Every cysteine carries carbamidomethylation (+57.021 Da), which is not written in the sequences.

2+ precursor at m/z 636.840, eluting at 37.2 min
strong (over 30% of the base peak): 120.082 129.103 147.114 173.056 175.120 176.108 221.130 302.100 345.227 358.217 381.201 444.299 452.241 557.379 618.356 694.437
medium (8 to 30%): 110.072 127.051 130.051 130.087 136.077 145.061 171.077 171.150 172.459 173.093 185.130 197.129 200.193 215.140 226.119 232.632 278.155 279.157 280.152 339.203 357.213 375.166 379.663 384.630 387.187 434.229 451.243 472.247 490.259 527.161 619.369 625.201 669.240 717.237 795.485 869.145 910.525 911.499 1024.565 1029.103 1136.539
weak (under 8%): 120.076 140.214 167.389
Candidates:
1. FTNN(deam)THIVAVR (prob. 95%)
Formula: C56H89N17O17
Protein's organism: Homo sapiens
Order not shown by the fragments: F1-T2, A9-V10
Assigned peaks: {"110.072": "immonium H", "120.082": "immonium F", "175.120": "y1+", "221.130": "a2+", "339.203": "y6-NH3++", "345.227": "y3+", "444.299": "y4+", "557.379": "y5+", "694.437": "y6+", "795.485": "y7+", "910.525": "y8+", "1024.565": "y9+"}

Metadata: Species: Homo sapiens. Fragmentation used: HCD.